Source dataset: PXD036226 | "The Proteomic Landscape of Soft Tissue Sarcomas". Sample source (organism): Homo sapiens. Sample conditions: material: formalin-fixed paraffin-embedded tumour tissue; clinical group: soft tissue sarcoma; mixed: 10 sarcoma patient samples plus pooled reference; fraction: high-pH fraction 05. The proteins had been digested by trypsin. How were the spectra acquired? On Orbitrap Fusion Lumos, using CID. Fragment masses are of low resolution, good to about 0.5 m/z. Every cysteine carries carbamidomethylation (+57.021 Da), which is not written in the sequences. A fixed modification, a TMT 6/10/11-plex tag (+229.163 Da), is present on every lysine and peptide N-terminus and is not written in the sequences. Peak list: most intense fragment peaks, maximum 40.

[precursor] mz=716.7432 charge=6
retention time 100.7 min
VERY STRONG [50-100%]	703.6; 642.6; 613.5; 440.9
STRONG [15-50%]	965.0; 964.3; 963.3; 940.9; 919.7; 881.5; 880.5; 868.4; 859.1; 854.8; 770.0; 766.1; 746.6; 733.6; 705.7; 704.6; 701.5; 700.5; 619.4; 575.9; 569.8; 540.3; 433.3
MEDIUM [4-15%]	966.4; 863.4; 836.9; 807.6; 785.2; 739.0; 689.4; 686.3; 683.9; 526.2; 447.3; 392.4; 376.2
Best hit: YRLPPGVDPAAVTSALSPEGVLSIQAAPASAQAPPPAAAK - probable, 90%
Modifications: only the fixed ones
Explained intensity: 37%
Protein match: Heat shock protein beta-6 (HSPB6, O14558)
Neutral mass: 4294.416 Da
Identified fragments:
ion	m/z
y1	376.2
y6(2+)	392.4
y7(2+)	440.9
y2	447.3
y11(2+)	619.4
b11(2+)	683.9
y5	686.3
y13(2+)	703.6
b12(2+)	733.6
y14(2+)	739.0
y7	880.5
b16(2+)	919.7
b17(2+)	963.3